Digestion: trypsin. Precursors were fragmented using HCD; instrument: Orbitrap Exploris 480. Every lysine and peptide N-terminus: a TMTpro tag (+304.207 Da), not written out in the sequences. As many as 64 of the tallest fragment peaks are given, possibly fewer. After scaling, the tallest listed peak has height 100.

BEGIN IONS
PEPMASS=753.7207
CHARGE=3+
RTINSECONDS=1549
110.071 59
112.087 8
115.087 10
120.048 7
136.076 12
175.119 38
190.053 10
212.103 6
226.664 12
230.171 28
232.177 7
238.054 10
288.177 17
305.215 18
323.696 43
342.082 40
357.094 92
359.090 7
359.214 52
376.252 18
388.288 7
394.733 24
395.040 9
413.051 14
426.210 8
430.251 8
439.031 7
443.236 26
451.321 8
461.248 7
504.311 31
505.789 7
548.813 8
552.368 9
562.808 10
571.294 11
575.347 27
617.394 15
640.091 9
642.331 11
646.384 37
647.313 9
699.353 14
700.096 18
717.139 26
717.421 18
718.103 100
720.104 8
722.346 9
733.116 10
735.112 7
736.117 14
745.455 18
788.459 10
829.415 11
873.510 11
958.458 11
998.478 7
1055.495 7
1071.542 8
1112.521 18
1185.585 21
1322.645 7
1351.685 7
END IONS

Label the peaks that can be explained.
immonium H 110.071, immonium R-NH3 112.087, intact tag 305.215, b1 376.252, y4-H2O 443.236, y4 461.248, b2 504.311, b6++ 505.789, b7++ 562.808, b3 617.394, y6 647.313, b4 745.455, y8-CH4SO 829.415, b5 873.510, y9-CH4SO 958.458, y10-CH4SO 1071.542, y11-CH4SO 1185.585, y12-CH4SO 1322.645

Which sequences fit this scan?
AQLQQHNLEM(ox)VGEGTRQ
Est. probability: 99%

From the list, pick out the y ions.
y4 and y6.

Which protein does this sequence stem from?
Upstream stimulatory factor 2 (USF2, Q15853), residues 330 to 346.

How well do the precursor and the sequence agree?
Theoretical m/z 753.7205; mass error +0.2 ppm.

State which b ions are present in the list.
b1, b2, b3, b4, b5, b6 and b7.